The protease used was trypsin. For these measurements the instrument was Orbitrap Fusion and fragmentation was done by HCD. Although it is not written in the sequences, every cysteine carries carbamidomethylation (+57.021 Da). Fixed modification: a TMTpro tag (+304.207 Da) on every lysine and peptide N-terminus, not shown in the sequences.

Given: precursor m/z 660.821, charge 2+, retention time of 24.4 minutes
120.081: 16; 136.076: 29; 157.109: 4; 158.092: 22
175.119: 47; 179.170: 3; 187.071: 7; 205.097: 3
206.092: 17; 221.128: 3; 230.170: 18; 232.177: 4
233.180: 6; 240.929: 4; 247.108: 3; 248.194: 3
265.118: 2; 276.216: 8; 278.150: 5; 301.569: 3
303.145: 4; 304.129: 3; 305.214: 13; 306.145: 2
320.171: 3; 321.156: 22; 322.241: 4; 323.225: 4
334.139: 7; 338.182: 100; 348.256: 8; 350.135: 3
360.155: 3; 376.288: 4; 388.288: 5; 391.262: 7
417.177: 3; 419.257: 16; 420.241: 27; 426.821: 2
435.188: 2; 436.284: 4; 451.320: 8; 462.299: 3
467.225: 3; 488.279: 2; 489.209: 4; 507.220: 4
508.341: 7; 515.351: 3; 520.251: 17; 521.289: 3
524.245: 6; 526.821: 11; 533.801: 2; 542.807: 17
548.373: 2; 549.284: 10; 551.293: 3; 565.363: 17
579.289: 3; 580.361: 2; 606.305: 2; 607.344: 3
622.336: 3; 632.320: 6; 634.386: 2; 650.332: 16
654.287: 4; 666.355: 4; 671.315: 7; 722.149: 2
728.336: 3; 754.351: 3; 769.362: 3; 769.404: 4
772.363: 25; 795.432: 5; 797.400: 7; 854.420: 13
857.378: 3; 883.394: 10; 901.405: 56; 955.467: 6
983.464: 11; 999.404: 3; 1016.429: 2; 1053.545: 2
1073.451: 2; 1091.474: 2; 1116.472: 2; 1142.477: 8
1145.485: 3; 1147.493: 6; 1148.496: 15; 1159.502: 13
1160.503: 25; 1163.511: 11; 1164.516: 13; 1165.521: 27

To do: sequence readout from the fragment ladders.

The precursor appears at m/z 660.821 with charge 2+; its neutral mass is 1319.627 Da.

y ladder, read from the C-terminal end, beginning with water plus a proton (19.018):
y1 175.119: +156.101 = R
y2 338.182: +163.063 = Y
y3 467.225: +129.043 = E
y4 524.245: +57.020 = G
y5 671.315: +147.070 = F
y6 772.363: +101.048 = T
y7 901.405: +129.042 = E
Gap between the last y ion and the whole peptide (MH+): 419.23 = D with the terminal +304.21

b ions: N-terminus first, starting mass one proton (1.007):
b1 420.241: +419.234 = D with the terminal +304.21
b2 549.284: +129.043 = E
b3 650.332: +101.048 = T
b4 797.400: +147.068 = F
b5 854.420: +57.020 = G
b6 983.464: +129.044 = E
Step from the final b ion to the whole peptide (MH+ - H2O): 319.16 = a gap that may be R + Y (this step gives no order)

Peptide match DETFGEYR; calc. mass 1319.632 Da.

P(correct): 0.99
Annotation: 175.119 = y1; 338.182 = y2; 467.225 = y3; 524.245 = y4; 671.315 = y5; 772.363 = y6; 901.405 = y7; 420.241 = b1; 549.284 = b2; 650.332 = b3; 797.400 = b4; 854.420 = b5; 983.464 = b6; 157.109 = y1-H2O; 158.092 = y1-NH3; 320.171 = y2-H2O; 321.156 = y2-NH3; 507.220 = y4-NH3; 654.287 = y5-NH3; 754.351 = y6-H2O; 883.394 = y7-H2O; 632.320 = b3-H2O; 521.289 = a2; 622.336 = a3; 769.404 = a4; 955.467 = a6; 187.071 = internal GE; 205.097 = internal FG; 306.145 = internal TFG; 334.139 = internal FGE; 350.135 = internal GEY; 435.188 = internal ETFG; 120.081 = immonium F; 136.076 = immonium Y; 305.214 = cleaved tag